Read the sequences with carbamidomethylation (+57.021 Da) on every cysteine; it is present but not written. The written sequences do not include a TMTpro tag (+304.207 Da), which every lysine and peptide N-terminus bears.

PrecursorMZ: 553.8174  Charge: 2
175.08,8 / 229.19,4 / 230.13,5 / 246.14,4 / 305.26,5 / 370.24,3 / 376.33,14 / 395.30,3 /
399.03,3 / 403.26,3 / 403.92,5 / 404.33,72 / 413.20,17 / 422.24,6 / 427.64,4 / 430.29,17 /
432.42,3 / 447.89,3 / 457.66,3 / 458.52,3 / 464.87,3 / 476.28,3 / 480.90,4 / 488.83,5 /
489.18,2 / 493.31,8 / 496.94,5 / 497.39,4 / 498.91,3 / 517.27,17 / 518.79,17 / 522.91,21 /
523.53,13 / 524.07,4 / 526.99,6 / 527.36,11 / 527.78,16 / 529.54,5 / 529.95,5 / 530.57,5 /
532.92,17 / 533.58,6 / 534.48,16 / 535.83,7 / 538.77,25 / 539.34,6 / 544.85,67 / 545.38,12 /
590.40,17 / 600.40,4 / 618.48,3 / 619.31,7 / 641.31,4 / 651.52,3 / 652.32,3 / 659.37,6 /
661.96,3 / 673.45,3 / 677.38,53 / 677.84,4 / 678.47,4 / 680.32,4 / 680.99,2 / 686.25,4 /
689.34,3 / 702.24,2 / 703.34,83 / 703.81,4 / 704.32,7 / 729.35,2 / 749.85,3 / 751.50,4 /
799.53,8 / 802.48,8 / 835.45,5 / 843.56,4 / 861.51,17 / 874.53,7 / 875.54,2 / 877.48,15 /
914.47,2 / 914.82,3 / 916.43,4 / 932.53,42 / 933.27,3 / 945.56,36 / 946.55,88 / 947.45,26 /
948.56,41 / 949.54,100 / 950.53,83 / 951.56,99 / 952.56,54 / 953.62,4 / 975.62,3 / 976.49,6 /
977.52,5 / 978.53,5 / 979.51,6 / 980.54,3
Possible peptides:
- VWSPSAR [0.95]
Monoisotopic mass: 1105.6205 Da
Matched intensity: 31%
Backbone bonds with an ion: 5 of 6
Protein match: Neopullulanase / Maltodextrin glucosidase (KY5_2221c, A0A291Q692)
Position in protein: 237-243
Neutral mass: 1105.620 Da
Stretches of unproven order: P4-S5
Peak assignments: 175.08 (y1) | 229.19 (y2-NH3) | 246.14 (y2) | 376.33 (a1) | 404.33 (b1) | 413.20 (y4-NH3) | 430.29 (y4) | 517.27 (y5) | 544.85 (precursor-H2O(2+)) | 590.40 (b2) | 659.37 (b3-H2O) | 677.38 (b3) | 703.34 (y6) | 843.56 (b5-H2O) | 861.51 (b5) | 932.53 (b6)

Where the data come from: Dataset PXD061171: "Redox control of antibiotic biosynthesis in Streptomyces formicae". Derived from Streptomyces formicae. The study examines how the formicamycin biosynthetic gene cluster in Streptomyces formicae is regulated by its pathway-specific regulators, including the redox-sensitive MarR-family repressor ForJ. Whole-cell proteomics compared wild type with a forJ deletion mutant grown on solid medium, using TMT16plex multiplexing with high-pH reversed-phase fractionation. Sample conditions: material: whole-cell biomass; medium: SFM agar; time: 5 days growth. The peptides result from digestion with trypsin. Peptides were fragmented with CID and the spectra were recorded on Orbitrap Eclipse. Low-resolution MS/MS; allow 0.5 m/z on fragment masses.